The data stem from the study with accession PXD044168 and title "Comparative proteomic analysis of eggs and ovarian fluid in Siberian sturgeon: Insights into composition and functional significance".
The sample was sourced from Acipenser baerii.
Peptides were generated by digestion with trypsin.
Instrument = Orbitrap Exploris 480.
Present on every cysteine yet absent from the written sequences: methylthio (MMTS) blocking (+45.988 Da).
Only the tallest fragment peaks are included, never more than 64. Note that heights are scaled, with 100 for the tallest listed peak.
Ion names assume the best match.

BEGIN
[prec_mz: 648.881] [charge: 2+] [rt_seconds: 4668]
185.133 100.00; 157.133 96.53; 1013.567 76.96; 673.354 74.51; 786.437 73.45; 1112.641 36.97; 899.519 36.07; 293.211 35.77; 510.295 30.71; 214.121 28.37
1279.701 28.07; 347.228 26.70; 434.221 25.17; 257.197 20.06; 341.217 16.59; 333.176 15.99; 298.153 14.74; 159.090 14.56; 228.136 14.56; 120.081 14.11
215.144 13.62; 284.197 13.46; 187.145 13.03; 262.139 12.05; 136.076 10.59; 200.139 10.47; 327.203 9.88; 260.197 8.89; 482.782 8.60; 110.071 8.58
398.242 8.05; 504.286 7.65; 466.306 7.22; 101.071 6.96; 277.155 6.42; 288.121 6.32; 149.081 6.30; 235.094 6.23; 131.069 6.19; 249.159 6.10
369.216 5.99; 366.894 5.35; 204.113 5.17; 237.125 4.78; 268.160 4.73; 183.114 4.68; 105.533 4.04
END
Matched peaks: {"260.20": "y2", "347.23": "y3", "510.30": "y4", "673.35": "y5", "786.44": "y6", "899.52": "y7", "1013.57": "y8", "1112.64": "y9", "284.20": "b3", "398.24": "b4", "157.13": "a2", "200.14": "int. NI-CO", "214.12": "int. VN", "228.14": "int. NI", "249.16": "int. IY-CO", "277.16": "int. IY", "327.20": "int. LVN", "341.22": "int. NII", "504.29": "int. NIIY", "136.08": "imm. Y"}
Match: ALVNIIYYSLK, probability 99%
PTMs: none
Molecular formula: C63H101N13O16
Intensity explained: 60%
Cleavages seen: 8 of 10
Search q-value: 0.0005
Observed mass: 1295.747 Da
Termini: one end was not made by the enzyme
Order not shown by the fragments: A1-L2, L10-K11